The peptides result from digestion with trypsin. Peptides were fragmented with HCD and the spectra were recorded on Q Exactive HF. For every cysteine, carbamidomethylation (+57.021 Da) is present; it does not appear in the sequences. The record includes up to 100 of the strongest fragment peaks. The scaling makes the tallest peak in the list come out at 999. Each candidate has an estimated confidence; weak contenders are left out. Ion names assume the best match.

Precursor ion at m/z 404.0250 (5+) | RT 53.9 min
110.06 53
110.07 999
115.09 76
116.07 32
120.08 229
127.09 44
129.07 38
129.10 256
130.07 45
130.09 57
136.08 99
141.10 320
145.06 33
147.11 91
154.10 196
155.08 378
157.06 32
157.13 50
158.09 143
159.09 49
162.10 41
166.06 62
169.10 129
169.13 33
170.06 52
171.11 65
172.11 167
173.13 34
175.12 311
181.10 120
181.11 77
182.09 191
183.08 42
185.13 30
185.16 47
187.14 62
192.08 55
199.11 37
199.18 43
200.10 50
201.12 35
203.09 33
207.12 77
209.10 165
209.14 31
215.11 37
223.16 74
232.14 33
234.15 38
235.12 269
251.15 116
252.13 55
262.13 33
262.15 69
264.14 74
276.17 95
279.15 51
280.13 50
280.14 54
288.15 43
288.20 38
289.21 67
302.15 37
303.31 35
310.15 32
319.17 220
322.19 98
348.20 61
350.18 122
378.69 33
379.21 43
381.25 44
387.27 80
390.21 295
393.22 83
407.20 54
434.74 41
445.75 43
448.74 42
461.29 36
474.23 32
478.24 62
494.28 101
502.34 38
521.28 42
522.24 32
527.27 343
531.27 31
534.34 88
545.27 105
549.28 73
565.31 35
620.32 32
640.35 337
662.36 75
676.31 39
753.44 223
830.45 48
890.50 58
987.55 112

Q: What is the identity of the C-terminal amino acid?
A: R, arginine.

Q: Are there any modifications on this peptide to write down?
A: No modifications to list.

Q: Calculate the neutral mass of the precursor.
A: 2015.089 Da, the result of (m/z minus 1.00728) times 5.

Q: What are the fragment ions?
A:
175.12  y1 +R
232.14  y2 +G
319.17  y3 +S
390.21  y4 +A
527.27  y5 +H
264.14  y5++
640.35  y6 +L
753.44  y7 +L
890.50  y8 +H
445.75  y8++
987.55  y9 +P
494.28  y9++
200.10  b2 +QA
158.09  y1-NH3
215.11  y2-NH3
302.15  y3-NH3
182.09  b2-H2O
183.08  b2-NH3
279.15  b3-H2O
280.13  b3-NH3
350.18  b4-H2O
378.69  b8-H2O++
172.11  a2
141.10  int. AP-CO
145.06  int. SG
157.13  int. AL-CO
169.10  int. AP
171.11  int. PT-CO
181.10  int. PT-H2O
181.11  int. AH-CO
185.13  int. AL
199.11  int. PT
207.12  int. PH-CO
209.10  int. AH
223.16  int. HL-CO
235.12  int. PH
251.15  int. HL
280.14  int. AHA
310.15  int. TAH
322.19  int. LHA
348.20  int. LPH
393.22  int. HAAL
407.20  int. PTAH
461.29  int. LPHL
478.24  int. PTAHA
549.28  int. PTAHAA
110.07  immonium H

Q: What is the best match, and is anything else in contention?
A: QAPAPTAHAALPHLLHASGR (99%)

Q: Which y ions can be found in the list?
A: y1, y2, y3, y4, y5, y6, y7, y8 and y9.